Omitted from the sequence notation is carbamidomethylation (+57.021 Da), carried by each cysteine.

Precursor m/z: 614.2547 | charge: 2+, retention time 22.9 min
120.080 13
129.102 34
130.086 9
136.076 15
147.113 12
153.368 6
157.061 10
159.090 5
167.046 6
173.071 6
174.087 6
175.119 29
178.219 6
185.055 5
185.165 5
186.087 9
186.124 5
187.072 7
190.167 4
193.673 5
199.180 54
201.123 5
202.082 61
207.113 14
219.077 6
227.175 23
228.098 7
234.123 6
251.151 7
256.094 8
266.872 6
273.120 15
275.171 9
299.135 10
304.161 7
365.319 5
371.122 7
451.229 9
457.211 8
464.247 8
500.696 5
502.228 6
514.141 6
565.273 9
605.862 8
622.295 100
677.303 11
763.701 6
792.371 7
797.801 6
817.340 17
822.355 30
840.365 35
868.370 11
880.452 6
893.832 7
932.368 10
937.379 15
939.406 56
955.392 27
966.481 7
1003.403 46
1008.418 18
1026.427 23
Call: SNADW[Dioxidation]GNFER (confidence 0.90)
Error: -0.3 ppm | Matched intensity: 46% | Taxon: Flavobacterium johnsoniae | Measured neutral mass: 1226.495 Da | Residues whose order the peaks leave open: S1-N2
Annotated peaks: 175.12 [y1]; 304.16 [y2]; 451.23 [y3]; 565.27 [y4]; 622.30 [y5]; 840.37 [y6]; 955.39 [y7]; 1026.43 [y8]; 202.08 [b2]; 273.12 [b3]; 822.36 [y6-18]; 937.38 [y7-18]; 1008.42 [y8-18]; 185.06 [b2-17]; 256.09 [b3-17]; 371.12 [b4-17]; 174.09 [a2]; 186.09 [NA internal]; 187.07 [AD internal]; 120.08 [F immonium]; 159.09 [W immonium]

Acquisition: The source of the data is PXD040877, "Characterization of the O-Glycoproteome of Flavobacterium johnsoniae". The sample was obtained from Flavobacterium johnsoniae UW101. Conditions of this sample: strain: UW101; extract: SDS-PAGE gel bands, trypsin digest. Digestion: trypsin. For these measurements the instrument was Orbitrap Fusion Lumos.